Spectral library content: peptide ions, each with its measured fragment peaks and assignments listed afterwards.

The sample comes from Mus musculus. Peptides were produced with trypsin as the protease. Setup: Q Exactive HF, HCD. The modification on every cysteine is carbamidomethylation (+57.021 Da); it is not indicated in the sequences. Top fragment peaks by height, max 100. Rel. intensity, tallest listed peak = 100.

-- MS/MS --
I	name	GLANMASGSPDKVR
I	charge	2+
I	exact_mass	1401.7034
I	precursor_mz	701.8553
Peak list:
120.080 ... 3
129.102 ... 23
143.118 ... 15 "a2"
147.113 ... 7
158.092 ... 5 "y1-NH3"
165.652 ... 3
171.111 ... 24 "b2"
175.118 ... 25 "y1"
186.087 ... 5
197.128 ... 4
203.338 ... 3
216.097 ... 56 "int(ASG)"
223.541 ... 10
227.176 ... 4
242.149 ... 13 "b3"
253.132 ... 3
260.196 ... 19
304.964 ... 5
311.172 ... 5
327.201 ... 3
329.181 ... 100
339.557 ... 3
373.279 ... 17
402.281 ... 5 "y3"
403.538 ... 3
414.270 ... 7
442.266 ... 41
483.237 ... 3
486.363 ... 13
499.215 ... 3
555.351 ... 6
614.355 ... 6 "y5"
758.412 ... 16 "y7"
795.596 ... 4
845.436 ... 37 "y8"
846.454 ... 4
916.485 ... 34 "y9"
1047.522 ... 7 "y10"
1161.550 ... 4 "y11"
Confidence: confident, 99%

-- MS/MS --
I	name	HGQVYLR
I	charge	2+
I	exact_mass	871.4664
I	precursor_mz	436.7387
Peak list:
120.081 ... 39
122.071 ... 4
127.087 ... 4
129.102 ... 46
130.086 ... 15
136.075 ... 16 "Imm-Y"
141.102 ... 15
143.118 ... 15
147.112 ... 22
150.066 ... 8
151.087 ... 3
155.081 ... 4
155.094 ... 3
157.096 ... 3
157.109 ... 3 "y1-H2O"
158.092 ... 11 "y1-NH3"
159.076 ... 3
162.103 ... 3
167.093 ... 11 "a2"
169.060 ... 3
169.096 ... 16
169.133 ... 4
175.118 ... 82 "y1"
186.087 ... 11
195.087 ... 26 "b2"
195.111 ... 4
197.092 ... 9
197.128 ... 3
209.103 ... 20
216.097 ... 3
217.133 ... 100
218.152 ... 8
223.365 ... 4
225.097 ... 11
226.155 ... 3
240.097 ... 4
241.081 ... 9
244.164 ... 7
245.128 ... 13
255.107 ... 3
271.122 ... 4
271.174 ... 4 "y2-NH3"
271.211 ... 3
277.153 ... 3
278.123 ... 3
285.155 ... 11 "int(GQV)"
288.203 ... 3 "y2"
296.133 ... 4
301.186 ... 11
302.149 ... 3
305.134 ... 4 "b3-H2O"
306.121 ... 3 "b3-NH3"
313.653 ... 3
323.143 ... 3 "b3"
324.154 ... 4
327.651 ... 3
355.208 ... 25
364.171 ... 3
382.180 ... 15
392.165 ... 11
400.254 ... 3
410.177 ... 22
419.218 ... 4
422.214 ... 3 "b4"
424.188 ... 3
442.239 ... 11
449.775 ... 4
451.263 ... 4 "y3"
453.218 ... 12
481.213 ... 25
497.800 ... 4
499.226 ... 8
499.789 ... 4
500.297 ... 11
513.285 ... 3
514.242 ... 3
526.809 ... 3
527.306 ... 3
529.248 ... 11
533.320 ... 3
535.309 ... 4
535.814 ... 12
539.233 ... 3
550.332 ... 3 "y4"
557.244 ... 12
561.302 ... 3
570.297 ... 10
585.333 ... 11
600.284 ... 9
609.310 ... 3
627.319 ... 64
629.299 ... 4
659.365 ... 18
678.394 ... 13 "y5"
735.411 ... 65 "y6"
737.400 ... 2
746.400 ... 20
756.378 ... 4
774.384 ... 54
896.517 ... 3
Confidence: confident, 99%

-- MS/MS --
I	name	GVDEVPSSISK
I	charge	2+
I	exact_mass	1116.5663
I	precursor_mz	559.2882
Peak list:
120.081 ... 20
129.066 ... 4
129.102 ... 100 "a2"
130.066 ... 4
130.087 ... 14 "y1-NH3"
133.043 ... 6
136.075 ... 33
143.118 ... 6
146.063 ... 8
147.112 ... 24 "y1"
157.097 ... 21 "b2"
158.091 ... 7
159.092 ... 12
167.082 ... 4
169.097 ... 4
169.133 ... 7
171.112 ... 7
172.072 ... 4
173.092 ... 4
173.128 ... 5
174.058 ... 6
175.119 ... 31
181.097 ... 10
183.149 ... 11
185.091 ... 8
197.129 ... 4
199.107 ... 6
199.181 ... 4
201.084 ... 5
201.122 ... 7
204.081 ... 7
205.097 ... 5
209.091 ... 16
211.144 ... 5
212.102 ... 5
213.086 ... 5
215.139 ... 5
217.081 ... 10
223.107 ... 25
226.118 ... 11
227.100 ... 5
229.093 ... 5
229.119 ... 4
232.074 ... 7
234.144 ... 13 "y2"
240.098 ... 7
244.130 ... 9 "a3"
245.076 ... 34
251.103 ... 4
254.113 ... 13 "b3-H2O"
258.145 ... 5
261.157 ... 4
272.124 ... 30 "b3"
272.172 ... 14
296.122 ... 7
303.111 ... 15
307.142 ... 7
314.172 ... 4
319.172 ... 5
320.125 ... 4
326.171 ... 4 "int(EVP)"
338.135 ... 4
339.204 ... 8
344.144 ... 8 "int(VDE)"
347.230 ... 4 "y3"
357.215 ... 8
363.187 ... 4
367.198 ... 8
373.172 ... 6 "a4"
385.207 ... 6 "int(PSSI)"
392.197 ... 4
401.165 ... 11 "b4"
406.203 ... 17
434.258 ... 5 "y4"
437.231 ... 5
454.227 ... 13
455.221 ... 4
462.230 ... 4
472.238 ... 8 "y9-H2O++"
477.228 ... 5
535.253 ... 5
542.298 ... 5
553.272 ... 18
600.332 ... 5 "y6-H2O"
618.344 ... 81 "y6"
636.310 ... 9
640.302 ... 39
647.336 ... 10
663.312 ... 5
717.403 ... 20 "y7"
718.384 ... 10
803.375 ... 8
816.456 ... 5
832.425 ... 20
846.452 ... 5 "y8"
873.447 ... 16
887.496 ... 6
890.398 ... 15
961.486 ... 15 "y9"
988.473 ... 4
Confidence: confident, 99%

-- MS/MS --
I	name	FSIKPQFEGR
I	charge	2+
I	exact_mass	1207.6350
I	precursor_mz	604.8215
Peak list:
120.080 ... 14 "Imm-F"
129.102 ... 79
130.086 ... 1
136.075 ... 3
141.102 ... 1
147.112 ... 2
158.092 ... 1 "y1-NH3"
162.090 ... 2
173.128 ... 5 "int(SI-CO)"
175.118 ... 9 "y1"
185.165 ... 6
197.165 ... 1
201.122 ... 1 "int(SI)"
207.112 ... 8 "a2"
213.159 ... 7
216.097 ... 3
217.097 ... 4 "b2-H2O"
222.097 ... 3
223.154 ... 2
226.117 ... 4 "int(PQ)"
232.139 ... 10 "y2"
235.106 ... 13 "b2"
242.185 ... 9 "int(IK)"
244.164 ... 4
276.132 ... 1 "int(QF)"
283.143 ... 3
302.185 ... 3
330.181 ... 6 "b3-H2O"
367.185 ... 4 "y6++"
373.183 ... 2 "int(PQF)"
431.231 ... 9 "y7++"
470.245 ... 2
502.224 ... 1 "int(PQFE)"
508.247 ... 4 "y4"
531.287 ... 3 "y9++"
542.263 ... 2
548.272 ... 2
557.274 ... 1
569.313 ... 5
636.304 ... 3 "y5"
668.380 ... 2
716.332 ... 3 "y6-NH3"
730.393 ... 2
733.359 ... 100 "y6"
782.424 ... 4
843.465 ... 2
861.451 ... 14 "y7"
883.472 ... 5
884.464 ... 1
974.536 ... 4 "y8"
996.552 ... 4
1061.570 ... 1 "y9"
Confidence: confident, 99%